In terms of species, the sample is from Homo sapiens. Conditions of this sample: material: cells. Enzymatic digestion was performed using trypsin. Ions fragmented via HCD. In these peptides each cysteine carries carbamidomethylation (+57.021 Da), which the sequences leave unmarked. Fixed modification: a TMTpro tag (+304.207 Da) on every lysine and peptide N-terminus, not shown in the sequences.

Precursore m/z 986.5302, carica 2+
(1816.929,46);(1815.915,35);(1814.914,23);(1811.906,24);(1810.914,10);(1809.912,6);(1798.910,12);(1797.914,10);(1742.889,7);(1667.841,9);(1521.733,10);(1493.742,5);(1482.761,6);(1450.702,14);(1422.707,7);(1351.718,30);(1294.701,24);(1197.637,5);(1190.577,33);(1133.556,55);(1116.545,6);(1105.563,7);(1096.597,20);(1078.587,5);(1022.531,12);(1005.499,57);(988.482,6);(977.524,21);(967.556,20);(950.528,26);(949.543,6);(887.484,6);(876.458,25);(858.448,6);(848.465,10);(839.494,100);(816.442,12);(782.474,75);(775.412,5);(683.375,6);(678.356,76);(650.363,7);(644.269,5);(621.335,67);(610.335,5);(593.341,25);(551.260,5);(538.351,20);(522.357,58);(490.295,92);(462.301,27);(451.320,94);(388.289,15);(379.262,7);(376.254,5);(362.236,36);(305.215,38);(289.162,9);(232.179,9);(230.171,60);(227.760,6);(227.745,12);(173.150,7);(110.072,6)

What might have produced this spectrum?
GQMGPTEQGPYAK
Confidence: 0.99
Other contenders: none

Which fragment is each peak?
whole tag at 305.215, b1 at 362.236, y1 at 451.320, a2 at 462.301, b2 at 490.295, y2 at 522.357, a3 at 593.341, b3 at 621.335, a4 at 650.363, b4 at 678.356, b5 at 775.412, y4 at 782.474, y5 at 839.494, a6 at 848.465, b6-H2O at 858.448, b6 at 876.458, y6-NH3 at 950.528, y6 at 967.556, precursor-H2O^2 at 977.524, b7-NH3 at 988.482, b7 at 1005.499, y7-H2O at 1078.587, y7 at 1096.597, a8 at 1105.563, b8 at 1133.556, b9 at 1190.577, y8 at 1197.637, y9 at 1294.701, y10 at 1351.718, a11 at 1422.707, b11 at 1450.702, y11 at 1482.761, a12 at 1493.742, b12 at 1521.733

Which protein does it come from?
Chloride channel CLIC-like protein 1 (CLCC1, Q96S66), residues 402 to 414.

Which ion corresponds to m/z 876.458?
m/z 876.458 is labelled b6, which refers to the first 6 residues (GQMGPT), charge 1+.

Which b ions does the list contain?
b1, b2, b3, b4, b5, b6, b7, b8, b9, b11 and b12.